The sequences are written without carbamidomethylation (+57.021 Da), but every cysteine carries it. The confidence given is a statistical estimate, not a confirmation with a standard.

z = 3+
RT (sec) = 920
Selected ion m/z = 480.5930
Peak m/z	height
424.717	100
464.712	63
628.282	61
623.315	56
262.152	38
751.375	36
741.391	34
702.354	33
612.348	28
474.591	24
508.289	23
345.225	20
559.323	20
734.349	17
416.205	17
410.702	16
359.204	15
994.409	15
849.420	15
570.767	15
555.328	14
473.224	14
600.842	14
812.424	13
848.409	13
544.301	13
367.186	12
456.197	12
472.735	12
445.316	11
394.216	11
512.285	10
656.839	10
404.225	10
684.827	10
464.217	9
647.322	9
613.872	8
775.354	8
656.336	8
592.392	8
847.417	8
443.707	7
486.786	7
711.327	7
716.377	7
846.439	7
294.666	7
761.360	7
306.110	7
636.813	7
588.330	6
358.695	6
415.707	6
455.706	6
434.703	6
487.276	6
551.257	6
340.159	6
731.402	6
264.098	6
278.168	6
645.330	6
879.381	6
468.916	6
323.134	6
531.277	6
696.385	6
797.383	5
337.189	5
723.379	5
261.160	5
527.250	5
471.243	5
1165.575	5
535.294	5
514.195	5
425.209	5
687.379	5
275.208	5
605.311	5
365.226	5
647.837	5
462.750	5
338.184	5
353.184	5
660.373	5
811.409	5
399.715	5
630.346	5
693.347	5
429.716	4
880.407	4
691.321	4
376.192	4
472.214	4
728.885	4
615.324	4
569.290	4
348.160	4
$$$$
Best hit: (-17.03)-QQLDKDHFGIKK
Estimated confidence: strong, 90%
Next best: none in contention
Chemical formula: C65H102N18O19
Precursor mass error: +0.2 ppm
Matched intensity: 9%
Backbone bonds with an ion: 7 of 11
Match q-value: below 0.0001
Order not fixed by the main ion series: Q1-Q2, K5-D6, G9-I10
Peak assignments: y2 (275.208), y4 (445.316), y5 (592.392), y6++ (365.226), y8++ (486.786), y9++ (544.301), y10++ (600.842), b3 (353.184), b6 (711.327), b10 (1165.575), y9-H2O++ (535.294), p-H2O+++ (474.591)

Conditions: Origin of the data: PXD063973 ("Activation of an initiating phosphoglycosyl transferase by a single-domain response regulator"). Organism of origin: Myxococcus xanthus DK 1622. Conditions of this sample: strain: DK1622 background; material: cells. Digestion of the proteins employed trypsin. Run on Orbitrap Exploris 480, fragmented with HCD.